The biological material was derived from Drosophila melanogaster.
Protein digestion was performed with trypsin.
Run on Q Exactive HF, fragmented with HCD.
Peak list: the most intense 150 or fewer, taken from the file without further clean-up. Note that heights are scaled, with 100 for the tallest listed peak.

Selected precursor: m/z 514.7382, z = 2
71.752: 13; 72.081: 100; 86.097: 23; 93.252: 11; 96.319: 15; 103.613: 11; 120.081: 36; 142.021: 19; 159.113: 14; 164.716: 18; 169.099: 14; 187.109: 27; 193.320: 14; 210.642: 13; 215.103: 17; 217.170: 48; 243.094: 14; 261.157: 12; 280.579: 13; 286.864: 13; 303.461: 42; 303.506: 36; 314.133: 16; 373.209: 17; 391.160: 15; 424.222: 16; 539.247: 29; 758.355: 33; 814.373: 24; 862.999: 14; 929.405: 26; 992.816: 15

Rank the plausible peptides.
1. VDFQDYNK (99%)

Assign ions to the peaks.
y2 261.157; y3 424.222; y4 539.247; y6 814.373; y7 929.405; b2 215.103; a2 187.109; DFQ internal 391.160; V immonium 72.081; F immonium 120.081

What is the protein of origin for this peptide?
Histidine protein methyltransferase 1 homolog (Dmel\CG17219, Q9VQK8), residues 166 to 173; the same sequence is also encoded elsewhere (other genes: 1).

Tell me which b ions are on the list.
b2.

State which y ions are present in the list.
y2, y3, y4, y6 and y7.

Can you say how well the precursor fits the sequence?
The calculated m/z is 514.7378, so the error is +0.7 ppm.